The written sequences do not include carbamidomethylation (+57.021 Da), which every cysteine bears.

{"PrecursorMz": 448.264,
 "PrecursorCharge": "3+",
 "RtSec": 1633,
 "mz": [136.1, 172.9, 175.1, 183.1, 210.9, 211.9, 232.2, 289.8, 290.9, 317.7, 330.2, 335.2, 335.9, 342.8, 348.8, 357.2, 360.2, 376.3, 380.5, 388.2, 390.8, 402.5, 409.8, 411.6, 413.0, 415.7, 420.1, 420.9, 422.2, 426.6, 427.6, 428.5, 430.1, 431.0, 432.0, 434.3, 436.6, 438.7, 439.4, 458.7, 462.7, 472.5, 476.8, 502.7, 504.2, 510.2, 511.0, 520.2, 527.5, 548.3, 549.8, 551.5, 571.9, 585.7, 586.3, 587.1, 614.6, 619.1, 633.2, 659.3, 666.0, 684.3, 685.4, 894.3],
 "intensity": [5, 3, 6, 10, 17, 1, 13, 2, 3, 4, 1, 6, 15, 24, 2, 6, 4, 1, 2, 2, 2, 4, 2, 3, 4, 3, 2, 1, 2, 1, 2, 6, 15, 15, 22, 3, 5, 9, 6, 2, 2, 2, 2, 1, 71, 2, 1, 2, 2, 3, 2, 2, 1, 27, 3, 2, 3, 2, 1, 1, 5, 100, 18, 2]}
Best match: DGYIPLPAKVAAK
Confidence: very high, 99%
Elemental formula: C63H103N15O17; Share of listed intensity explained: 54%; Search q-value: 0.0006; Measured neutral mass: 1341.770 Da; Residues the ladder does not order: I4-L6, P7-K13
Fragment matches:
136.1	immonium Y
172.9	b2
335.9	b3
342.8	y7^2
504.2	y10^2
585.7	y11^2
614.6	y12^2
684.3	y7
685.4	y7 13C

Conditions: Digestion of the proteins employed trypsin. The instrument was LTQ Orbitrap, and the fragmentation method was CID. MS2 resolution: low (0.5 m/z tolerance).